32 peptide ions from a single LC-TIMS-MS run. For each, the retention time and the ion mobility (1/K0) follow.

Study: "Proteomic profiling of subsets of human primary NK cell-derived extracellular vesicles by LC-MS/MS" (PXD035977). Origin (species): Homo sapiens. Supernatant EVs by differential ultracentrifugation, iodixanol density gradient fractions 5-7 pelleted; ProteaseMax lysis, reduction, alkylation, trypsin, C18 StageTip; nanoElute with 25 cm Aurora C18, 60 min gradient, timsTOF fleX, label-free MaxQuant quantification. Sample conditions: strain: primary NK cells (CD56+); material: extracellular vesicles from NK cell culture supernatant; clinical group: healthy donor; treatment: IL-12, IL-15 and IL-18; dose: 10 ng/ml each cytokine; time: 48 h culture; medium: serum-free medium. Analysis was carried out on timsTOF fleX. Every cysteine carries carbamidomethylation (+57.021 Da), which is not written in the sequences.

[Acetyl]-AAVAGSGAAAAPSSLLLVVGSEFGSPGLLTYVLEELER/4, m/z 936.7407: 65.9 min, 1/K0 1.171
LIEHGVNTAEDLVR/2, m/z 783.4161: 20.5 min, 1/K0 1.074
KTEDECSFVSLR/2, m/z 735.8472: 17.2 min, 1/K0 1.009
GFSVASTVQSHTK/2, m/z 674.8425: 13.0 min, 1/K0 1.016
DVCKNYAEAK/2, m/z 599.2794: 7.8 min, 1/K0 0.931
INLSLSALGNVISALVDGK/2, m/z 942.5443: 64.9 min, 1/K0 1.216
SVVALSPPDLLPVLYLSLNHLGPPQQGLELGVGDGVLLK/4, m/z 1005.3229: 64.7 min, 1/K0 1.185
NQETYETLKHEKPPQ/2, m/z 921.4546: 10.1 min, 1/K0 1.163
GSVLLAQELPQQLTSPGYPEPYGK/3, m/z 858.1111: 44.7 min, 1/K0 1.037
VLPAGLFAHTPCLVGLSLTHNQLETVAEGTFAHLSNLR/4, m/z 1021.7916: 56.2 min, 1/K0 1.245
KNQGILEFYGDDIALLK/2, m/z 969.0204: 43.4 min, 1/K0 1.212
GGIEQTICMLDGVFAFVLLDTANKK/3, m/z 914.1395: 65.3 min, 1/K0 1.170
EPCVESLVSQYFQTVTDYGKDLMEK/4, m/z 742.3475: 60.8 min, 1/K0 0.979
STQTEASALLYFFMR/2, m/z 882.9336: 57.1 min, 1/K0 1.221
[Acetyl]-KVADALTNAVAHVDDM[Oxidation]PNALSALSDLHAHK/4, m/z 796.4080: 43.5 min, 1/K0 1.076
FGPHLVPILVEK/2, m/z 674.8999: 31.4 min, 1/K0 1.053
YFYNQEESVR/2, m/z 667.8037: 16.8 min, 1/K0 0.977
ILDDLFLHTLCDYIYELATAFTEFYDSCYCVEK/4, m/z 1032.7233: 65.8 min, 1/K0 1.179
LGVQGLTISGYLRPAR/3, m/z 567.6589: 32.7 min, 1/K0 0.899
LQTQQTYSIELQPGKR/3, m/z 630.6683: 19.0 min, 1/K0 0.917
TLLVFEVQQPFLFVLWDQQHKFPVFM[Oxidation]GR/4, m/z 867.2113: 59.7 min, 1/K0 1.036
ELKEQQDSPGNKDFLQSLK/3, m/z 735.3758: 19.7 min, 1/K0 0.934
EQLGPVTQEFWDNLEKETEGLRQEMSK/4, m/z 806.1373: 55.1 min, 1/K0 0.975
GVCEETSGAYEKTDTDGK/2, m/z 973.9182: 9.8 min, 1/K0 1.191
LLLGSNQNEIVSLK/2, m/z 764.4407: 32.6 min, 1/K0 1.051
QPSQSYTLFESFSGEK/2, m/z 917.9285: 33.8 min, 1/K0 1.116
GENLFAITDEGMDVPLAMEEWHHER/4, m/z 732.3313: 47.1 min, 1/K0 0.963
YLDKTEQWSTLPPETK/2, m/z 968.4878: 22.8 min, 1/K0 1.165
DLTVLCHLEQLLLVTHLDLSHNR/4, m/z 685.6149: 57.9 min, 1/K0 0.922
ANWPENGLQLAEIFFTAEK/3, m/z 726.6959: 60.1 min, 1/K0 0.968
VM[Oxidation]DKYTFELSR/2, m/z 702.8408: 17.9 min, 1/K0 1.010
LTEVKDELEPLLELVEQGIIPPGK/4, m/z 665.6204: 60.1 min, 1/K0 0.955